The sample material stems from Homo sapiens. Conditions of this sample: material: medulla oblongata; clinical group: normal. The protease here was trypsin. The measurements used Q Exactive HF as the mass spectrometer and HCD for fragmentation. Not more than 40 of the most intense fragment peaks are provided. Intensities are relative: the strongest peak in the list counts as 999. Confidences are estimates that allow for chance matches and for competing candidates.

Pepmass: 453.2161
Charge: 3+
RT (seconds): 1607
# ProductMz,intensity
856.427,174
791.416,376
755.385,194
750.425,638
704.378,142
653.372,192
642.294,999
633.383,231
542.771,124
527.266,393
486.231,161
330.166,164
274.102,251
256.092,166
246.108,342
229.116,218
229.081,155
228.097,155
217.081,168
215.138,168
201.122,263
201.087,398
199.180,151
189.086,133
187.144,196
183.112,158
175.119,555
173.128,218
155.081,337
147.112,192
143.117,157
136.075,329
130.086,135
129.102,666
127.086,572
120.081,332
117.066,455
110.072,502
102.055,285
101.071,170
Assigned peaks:
175.12: y1
527.27: y4
642.29: y5
755.39: y6
856.43: y7
486.23: y8++
542.77: y9++
274.10: b2
256.09: b2-H2O
117.07: a1
246.11: a2
330.17: internal-LDT
101.07: immonium Q
102.06: immonium E
110.07: immonium H
Possible identities:
1. (+57.02)-SELDTIDSQHR (prob. 70%)
2. none of these (prob. 30%)